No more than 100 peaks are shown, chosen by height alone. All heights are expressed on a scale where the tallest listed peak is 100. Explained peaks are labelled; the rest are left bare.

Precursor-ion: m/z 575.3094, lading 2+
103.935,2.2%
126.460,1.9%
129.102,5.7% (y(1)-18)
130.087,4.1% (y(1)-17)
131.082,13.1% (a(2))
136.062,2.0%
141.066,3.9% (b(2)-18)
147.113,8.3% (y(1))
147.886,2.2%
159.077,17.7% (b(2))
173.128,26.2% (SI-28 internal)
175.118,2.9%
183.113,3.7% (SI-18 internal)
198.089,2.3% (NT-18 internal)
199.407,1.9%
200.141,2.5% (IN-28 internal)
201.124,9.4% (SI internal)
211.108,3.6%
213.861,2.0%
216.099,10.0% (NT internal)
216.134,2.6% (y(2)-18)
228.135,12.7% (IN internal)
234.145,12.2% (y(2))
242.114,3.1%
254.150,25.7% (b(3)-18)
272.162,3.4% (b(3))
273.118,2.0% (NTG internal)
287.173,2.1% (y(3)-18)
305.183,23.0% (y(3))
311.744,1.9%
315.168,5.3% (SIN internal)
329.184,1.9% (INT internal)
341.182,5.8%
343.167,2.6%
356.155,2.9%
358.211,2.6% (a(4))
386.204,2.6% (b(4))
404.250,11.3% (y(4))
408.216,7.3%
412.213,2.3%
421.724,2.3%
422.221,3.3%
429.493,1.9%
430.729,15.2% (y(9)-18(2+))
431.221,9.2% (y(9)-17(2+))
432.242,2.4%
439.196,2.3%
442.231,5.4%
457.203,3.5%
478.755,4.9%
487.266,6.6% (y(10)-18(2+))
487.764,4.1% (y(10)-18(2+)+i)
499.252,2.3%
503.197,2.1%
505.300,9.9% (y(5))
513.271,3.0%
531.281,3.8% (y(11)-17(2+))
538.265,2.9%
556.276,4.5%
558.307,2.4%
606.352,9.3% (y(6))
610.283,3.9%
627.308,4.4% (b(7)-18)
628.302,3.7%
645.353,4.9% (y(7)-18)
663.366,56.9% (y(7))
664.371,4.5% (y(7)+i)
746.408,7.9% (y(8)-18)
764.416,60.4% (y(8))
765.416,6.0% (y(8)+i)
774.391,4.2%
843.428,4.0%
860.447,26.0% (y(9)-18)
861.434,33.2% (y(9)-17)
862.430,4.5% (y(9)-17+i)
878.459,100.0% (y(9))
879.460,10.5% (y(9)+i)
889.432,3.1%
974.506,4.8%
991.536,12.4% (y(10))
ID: ASINTGTTVASK, probability 99%
PTMs: none
Formula: C47H84N14O19
Calculated monoisotopic mass: 1148.6037 Da
Precursor error: +0.5 ppm
Protein: MICOS complex subunit MIC60 (MIC60, P36112)
Protein positions: 18-29
Protein's organism: Saccharomyces cerevisiae
Measured neutral mass: 1148.604 Da
Peptide ends: one end was not made by the enzyme
Stretches of unproven order: A1-S2

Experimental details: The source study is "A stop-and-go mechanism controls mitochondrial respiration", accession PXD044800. The sample derives from Saccharomyces cerevisiae. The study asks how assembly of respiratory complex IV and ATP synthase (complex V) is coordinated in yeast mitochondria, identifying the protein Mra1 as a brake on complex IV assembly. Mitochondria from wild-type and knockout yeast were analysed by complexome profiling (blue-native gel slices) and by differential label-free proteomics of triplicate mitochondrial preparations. Experimental condition: material: mitochondria. The peptides result from digestion with trypsin. The spectra were recorded on Orbitrap Exploris 480.